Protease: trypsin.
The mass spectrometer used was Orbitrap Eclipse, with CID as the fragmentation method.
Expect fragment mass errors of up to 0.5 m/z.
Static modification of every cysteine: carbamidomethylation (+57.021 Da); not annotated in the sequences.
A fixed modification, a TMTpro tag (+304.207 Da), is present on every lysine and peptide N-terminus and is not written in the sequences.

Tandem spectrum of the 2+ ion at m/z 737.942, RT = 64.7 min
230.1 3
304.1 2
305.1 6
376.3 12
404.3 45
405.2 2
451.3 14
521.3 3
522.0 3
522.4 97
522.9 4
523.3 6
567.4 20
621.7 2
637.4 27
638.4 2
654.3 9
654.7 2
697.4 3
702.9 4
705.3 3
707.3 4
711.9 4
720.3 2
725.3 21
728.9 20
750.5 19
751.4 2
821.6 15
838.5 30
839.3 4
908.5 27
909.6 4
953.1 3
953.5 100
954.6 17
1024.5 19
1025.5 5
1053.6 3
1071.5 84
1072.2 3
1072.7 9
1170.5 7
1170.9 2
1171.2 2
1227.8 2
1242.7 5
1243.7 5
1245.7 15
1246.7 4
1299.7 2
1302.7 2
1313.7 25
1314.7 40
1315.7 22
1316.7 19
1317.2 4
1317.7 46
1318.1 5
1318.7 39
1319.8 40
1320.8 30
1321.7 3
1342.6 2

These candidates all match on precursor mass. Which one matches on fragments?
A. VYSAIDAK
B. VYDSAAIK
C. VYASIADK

A, VYSAIDAK. Matched b and y fragment ions: 14 for A, 6 for B and 12 for C.

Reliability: 99%
Peak identities: 376.3 = a1, 404.3 = b1, 405.2 = b1 iso1, 451.3 = y1, 522.4 = y2, 567.4 = b2, 637.4 = y3, 638.4 = y3 iso1, 654.3 = b3, 697.4 = a4, 725.3 = b4, 728.9 = p-H2O^2+, 750.5 = y4, 751.4 = y4 iso1, 821.6 = y5, 838.5 = b5, 839.3 = b5 iso1, 908.5 = y6, 909.6 = y6 iso1, 953.5 = b6, 954.6 = b6 iso1, 1024.5 = b7, 1025.5 = b7 iso1, 1053.6 = y7-H2O, 1071.5 = y7